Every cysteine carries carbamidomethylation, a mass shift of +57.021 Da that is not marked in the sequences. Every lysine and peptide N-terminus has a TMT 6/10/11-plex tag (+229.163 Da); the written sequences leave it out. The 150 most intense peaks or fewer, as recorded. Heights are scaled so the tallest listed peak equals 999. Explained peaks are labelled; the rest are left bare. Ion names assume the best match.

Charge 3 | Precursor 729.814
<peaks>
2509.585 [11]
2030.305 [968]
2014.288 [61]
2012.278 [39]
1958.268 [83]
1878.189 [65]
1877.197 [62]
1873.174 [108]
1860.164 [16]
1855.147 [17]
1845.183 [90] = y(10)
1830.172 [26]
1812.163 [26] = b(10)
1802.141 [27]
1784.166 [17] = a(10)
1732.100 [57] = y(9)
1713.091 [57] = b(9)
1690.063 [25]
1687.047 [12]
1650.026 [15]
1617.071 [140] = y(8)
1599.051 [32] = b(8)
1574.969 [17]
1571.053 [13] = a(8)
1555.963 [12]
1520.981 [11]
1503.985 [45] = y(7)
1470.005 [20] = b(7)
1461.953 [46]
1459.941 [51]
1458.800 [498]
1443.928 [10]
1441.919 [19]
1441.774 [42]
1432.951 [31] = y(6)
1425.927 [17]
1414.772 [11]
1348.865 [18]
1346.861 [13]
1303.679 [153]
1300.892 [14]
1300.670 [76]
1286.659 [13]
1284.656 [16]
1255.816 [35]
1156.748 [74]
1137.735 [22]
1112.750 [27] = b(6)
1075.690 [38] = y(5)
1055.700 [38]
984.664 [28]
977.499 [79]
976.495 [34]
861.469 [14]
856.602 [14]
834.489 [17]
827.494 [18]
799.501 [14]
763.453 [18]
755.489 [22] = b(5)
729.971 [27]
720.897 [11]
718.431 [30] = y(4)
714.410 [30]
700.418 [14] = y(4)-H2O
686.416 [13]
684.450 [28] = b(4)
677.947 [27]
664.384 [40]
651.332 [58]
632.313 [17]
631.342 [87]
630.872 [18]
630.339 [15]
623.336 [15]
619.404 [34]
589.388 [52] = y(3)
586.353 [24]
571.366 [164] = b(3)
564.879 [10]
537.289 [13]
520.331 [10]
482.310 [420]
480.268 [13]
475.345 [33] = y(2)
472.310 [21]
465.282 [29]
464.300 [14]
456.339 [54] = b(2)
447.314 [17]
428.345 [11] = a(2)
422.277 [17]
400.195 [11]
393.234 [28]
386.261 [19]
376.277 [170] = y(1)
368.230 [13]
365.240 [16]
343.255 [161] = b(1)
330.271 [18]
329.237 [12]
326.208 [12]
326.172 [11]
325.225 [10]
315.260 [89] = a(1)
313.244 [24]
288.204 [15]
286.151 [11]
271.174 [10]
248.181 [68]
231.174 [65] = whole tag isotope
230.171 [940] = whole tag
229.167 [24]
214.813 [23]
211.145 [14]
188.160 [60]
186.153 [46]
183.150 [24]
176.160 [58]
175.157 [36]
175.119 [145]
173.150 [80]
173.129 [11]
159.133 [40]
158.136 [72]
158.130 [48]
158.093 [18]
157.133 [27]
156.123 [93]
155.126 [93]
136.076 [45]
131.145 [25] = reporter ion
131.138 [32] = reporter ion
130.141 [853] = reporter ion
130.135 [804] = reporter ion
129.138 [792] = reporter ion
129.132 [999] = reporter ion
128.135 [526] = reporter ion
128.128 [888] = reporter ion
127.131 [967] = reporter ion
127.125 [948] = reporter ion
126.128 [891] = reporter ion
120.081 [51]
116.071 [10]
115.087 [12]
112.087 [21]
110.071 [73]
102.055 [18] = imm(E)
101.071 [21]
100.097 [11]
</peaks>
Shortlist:
#1 LLDIAKKENVK	high, 99%
Modified residues: only the fixed ones | Molecular formula: C89[13C]16H183N19[15N]4O25 | Monoisotopic mass: 2186.4174 Da | Explained intensity: 65% | Bond coverage: 10 of 10 | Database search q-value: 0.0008 | Protein: Replication factor C subunit 4 (RFC4, P35249) | Species: Homo sapiens

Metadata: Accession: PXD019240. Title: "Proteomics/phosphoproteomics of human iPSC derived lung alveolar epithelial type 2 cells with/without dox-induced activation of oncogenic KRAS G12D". Biological source: Homo sapiens. Recorded for this sample: strain: iPSC line with NKX2-1 GFP and SFTPC tdTomato reporters; material: iPSC-derived alveolar epithelial type 2 cells; genotype: doxycycline-inducible KRAS G12D in AAVS1; extract: whole proteome; tmt mix: doxycycline vs vehicle. Digestion: trypsin. The measurements were made on Q Exactive HF-X. Note that fragments of known charge are reported as if singly charged.